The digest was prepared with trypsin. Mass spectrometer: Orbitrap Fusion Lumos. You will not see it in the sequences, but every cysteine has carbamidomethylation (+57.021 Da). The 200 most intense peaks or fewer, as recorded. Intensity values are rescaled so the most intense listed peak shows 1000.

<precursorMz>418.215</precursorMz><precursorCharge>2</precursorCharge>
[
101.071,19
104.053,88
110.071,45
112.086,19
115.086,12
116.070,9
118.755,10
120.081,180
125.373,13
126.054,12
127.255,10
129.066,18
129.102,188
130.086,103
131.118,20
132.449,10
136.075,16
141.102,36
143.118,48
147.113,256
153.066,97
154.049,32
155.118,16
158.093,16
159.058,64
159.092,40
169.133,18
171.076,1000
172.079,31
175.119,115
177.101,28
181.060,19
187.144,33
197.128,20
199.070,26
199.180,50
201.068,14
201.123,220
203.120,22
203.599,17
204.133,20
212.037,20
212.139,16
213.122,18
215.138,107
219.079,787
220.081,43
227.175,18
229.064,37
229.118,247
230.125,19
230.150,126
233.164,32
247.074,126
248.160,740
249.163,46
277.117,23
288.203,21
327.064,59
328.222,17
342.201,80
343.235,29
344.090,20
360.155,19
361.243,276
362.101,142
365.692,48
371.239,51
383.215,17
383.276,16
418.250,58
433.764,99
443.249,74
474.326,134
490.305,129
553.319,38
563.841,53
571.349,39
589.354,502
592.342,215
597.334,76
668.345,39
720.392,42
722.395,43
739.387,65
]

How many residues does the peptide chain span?
7 amino acid residues.

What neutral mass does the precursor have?
834.415 Da, the result of (m/z minus 1.00728) times 2.

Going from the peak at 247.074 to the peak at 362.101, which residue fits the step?
The step is 115.027; aspartate (D) has residue mass 115.027 and matches it.

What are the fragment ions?
147.113 (y1), 248.160 (y2), 361.243 (y3), 474.326 (y4), 589.354 (y5), 720.392 (y6), 247.074 (b2), 362.101 (b3), 129.102 (y1-H2O), 130.086 (y1-NH3), 230.150 (y2-H2O), 343.235 (y3-H2O), 571.349 (y5-H2O), 229.064 (b2-H2O), 344.090 (b3-H2O), 219.079 (a2), 187.144 (int IT-CO), 197.128 (int IT-H2O), 199.180 (int II-CO), 201.123 (int DI-CO), 215.138 (int IT), 227.175 (int II), 229.118 (int DI), 328.222 (int IIT), 342.201 (int DII), 360.155 (int MDI), 443.249 (int DIIT), 104.053 (immonium M), 220.081 (a2 isotope), 249.163 (y2 isotope)

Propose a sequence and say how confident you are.
DMDIITK
Confidence in the match: secure, 99%

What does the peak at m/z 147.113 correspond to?
m/z 147.113, ion y1, the last residue (K), charge 1+.

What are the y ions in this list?
y1, y2, y3, y4, y5 and y6.